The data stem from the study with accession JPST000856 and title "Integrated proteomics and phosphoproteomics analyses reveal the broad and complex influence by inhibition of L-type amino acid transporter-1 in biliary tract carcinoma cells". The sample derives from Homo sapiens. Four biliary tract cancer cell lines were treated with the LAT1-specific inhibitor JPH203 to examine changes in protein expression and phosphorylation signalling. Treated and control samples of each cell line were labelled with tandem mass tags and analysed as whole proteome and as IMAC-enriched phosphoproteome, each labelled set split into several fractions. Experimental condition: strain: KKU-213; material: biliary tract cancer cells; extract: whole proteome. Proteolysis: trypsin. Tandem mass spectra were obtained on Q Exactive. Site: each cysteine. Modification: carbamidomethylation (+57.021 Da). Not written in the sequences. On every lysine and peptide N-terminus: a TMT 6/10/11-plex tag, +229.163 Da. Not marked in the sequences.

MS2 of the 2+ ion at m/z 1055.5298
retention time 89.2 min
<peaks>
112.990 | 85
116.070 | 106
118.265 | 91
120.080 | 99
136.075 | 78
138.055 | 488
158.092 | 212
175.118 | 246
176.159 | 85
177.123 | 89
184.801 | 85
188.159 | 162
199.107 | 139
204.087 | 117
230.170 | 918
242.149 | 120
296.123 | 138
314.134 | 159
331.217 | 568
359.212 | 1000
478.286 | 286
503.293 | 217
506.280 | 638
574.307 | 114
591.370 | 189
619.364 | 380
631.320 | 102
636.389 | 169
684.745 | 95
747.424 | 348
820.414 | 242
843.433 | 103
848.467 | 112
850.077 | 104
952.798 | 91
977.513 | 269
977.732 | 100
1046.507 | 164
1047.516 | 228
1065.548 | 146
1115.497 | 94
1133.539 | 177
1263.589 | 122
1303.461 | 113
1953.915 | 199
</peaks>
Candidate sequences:
1) EFLQTESPESTELQSR - very strong
Modified residues: only the fixed ones; Elemental formula: C87[13C]4H145N22[15N]O34; Calculated mass: 2109.0429 Da; Precursor mass error: +1.0 ppm; Bonds covered: 10 of 15; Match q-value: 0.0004
Interpreted peaks: b1 359.212, tag ion 230.170, b2 506.280, a1 331.217, b3 619.364, b4 747.424, a2 478.286, b6 977.513, y1 175.118, y7 820.414, b7-NH3 1047.516, y4 503.293, y1-NH3 158.092, a3 591.370, y10 1133.539, y9 1046.507, ESP internal 314.134, ESP-H2O internal 296.123, LQ internal 242.149, b5 848.467, F immonium 120.080